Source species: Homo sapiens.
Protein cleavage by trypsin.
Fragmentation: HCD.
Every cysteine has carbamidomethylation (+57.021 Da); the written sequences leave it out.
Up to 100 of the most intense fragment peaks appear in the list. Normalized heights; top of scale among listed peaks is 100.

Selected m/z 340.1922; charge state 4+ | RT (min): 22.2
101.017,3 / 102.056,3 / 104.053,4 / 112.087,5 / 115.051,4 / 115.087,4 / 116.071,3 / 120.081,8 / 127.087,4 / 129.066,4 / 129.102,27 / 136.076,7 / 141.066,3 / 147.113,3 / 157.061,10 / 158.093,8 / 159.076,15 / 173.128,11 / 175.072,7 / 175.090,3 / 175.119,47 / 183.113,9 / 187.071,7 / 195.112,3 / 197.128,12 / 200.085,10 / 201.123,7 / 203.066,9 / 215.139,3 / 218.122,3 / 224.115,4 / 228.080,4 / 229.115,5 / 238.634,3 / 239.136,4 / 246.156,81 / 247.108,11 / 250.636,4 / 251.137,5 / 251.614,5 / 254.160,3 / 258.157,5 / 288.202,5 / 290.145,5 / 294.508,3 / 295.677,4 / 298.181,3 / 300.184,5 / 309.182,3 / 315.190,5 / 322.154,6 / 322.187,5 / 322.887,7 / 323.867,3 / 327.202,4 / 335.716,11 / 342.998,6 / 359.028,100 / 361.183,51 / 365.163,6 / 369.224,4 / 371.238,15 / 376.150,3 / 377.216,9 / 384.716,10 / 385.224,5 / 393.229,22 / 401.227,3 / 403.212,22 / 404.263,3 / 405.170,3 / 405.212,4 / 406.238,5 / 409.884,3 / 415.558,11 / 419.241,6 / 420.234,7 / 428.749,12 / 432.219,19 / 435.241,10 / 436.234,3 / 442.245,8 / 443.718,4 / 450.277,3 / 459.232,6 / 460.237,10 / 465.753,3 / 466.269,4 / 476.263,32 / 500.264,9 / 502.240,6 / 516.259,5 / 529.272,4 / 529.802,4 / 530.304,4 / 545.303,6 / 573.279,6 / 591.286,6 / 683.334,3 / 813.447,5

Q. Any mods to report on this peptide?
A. No, none.

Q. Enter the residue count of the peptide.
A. Residues: 12.

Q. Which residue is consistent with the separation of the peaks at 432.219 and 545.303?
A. The residue mass of leucine or isoleucine (L/I) is 113.084, which matches the gap of 113.084.

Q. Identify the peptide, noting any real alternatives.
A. IDAKKEQLADAR
Match confidence: 99%

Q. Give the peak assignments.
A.
- 102.056: Imm-E
- 112.087: Imm-R-NH3
- 158.093: y1-NH3
- 175.119: y1
- 201.123: a2
- 246.156: y2
- 361.183: y3
- 377.216: y10+++
- 415.558: y11+++
- 432.219: y4
- 465.753: y8++
- 529.802: y9++
- 530.304: y9++ isotope
- 545.303: y5
- 813.447: b7